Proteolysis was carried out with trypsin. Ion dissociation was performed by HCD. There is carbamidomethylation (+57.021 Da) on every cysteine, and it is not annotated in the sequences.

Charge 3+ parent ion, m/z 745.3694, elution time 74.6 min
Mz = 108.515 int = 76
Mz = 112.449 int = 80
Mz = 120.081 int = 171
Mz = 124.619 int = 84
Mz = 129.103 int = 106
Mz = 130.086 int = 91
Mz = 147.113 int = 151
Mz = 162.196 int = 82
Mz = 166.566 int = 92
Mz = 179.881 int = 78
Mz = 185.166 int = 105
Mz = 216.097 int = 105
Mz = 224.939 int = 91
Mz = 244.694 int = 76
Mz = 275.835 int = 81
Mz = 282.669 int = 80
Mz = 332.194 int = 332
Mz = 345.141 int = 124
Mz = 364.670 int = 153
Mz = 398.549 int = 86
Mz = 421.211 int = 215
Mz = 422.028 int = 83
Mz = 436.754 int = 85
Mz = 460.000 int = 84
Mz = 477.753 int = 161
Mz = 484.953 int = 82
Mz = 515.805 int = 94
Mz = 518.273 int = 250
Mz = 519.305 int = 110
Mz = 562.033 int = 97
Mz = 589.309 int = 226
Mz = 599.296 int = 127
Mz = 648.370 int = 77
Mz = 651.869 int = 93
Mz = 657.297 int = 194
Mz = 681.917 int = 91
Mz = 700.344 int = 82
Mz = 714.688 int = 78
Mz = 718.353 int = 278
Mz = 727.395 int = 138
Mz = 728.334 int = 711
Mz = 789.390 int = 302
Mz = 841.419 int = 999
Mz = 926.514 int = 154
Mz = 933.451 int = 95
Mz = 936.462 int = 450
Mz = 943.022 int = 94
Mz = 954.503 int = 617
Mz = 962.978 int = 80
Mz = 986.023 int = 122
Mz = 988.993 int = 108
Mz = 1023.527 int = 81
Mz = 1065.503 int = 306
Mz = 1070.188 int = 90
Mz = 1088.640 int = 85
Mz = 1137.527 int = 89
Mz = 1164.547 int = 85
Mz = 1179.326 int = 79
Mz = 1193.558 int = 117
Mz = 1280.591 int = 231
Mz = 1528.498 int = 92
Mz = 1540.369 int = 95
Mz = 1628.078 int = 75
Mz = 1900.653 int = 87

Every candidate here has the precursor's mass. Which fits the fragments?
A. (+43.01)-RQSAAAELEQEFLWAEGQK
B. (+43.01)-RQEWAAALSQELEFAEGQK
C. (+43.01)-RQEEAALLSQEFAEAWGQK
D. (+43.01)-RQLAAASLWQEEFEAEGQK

The answer is (+43.01)-RQEEAALLSQEFAEAWGQK, option C. A count of matched b and y ions gives 3 for A, 2 for B, 17 for C and 2 for D.

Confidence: 99%
Matched peaks: 841.419 b7, 728.334 b6, 954.503 b8, 936.462 y8, 332.194 y3, 1065.503 y9, 789.390 y7, 718.353 y6, 518.273 y4, 1280.591 y11, 589.309 y5, 421.211 b7 2+, 657.297 b5, 120.081 F immonium, 477.753 b8 2+, 364.670 b6 2+, 147.113 y1, 345.141 SQE internal, 1193.558 y10, 129.103 y1-H2O, 216.097 SQ internal, 130.086 y1-NH3, 700.344 y6-H2O, 1023.527 b9-H2O